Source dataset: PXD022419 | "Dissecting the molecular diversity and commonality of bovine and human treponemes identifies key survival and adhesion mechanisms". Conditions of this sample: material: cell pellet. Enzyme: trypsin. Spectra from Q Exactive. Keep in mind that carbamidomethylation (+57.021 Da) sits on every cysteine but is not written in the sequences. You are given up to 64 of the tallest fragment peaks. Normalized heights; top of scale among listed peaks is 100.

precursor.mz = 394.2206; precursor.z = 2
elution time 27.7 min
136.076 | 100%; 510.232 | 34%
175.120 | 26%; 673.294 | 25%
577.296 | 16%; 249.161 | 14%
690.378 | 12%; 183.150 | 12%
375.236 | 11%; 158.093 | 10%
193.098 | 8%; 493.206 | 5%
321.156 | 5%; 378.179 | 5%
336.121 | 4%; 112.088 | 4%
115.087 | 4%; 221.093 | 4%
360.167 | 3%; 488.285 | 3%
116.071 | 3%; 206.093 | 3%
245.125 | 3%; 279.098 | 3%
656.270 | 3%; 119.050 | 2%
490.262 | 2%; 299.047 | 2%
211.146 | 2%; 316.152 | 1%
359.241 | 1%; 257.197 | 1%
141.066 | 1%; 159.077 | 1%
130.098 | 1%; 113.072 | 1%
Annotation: y1 +R at 175.12 | y3 +LS at 375.24 | y4 +D at 490.26 | y5 +S at 577.30 | y6 +L at 690.38 | b2 +PL at 211.15 | y1-NH3 at 158.09 | y2-NH3 at 245.13 | a2 at 183.15 | LSD internal at 316.15 | imm. R-NH3 at 112.09
Peptide: PLSDLSR (strong)
Theoretical neutral mass: 786.4236 Da; Error: +3.9 ppm; Explained intensity: 30%; Bonds covered: 5 of 6; Order not shown by the fragments: L5-S6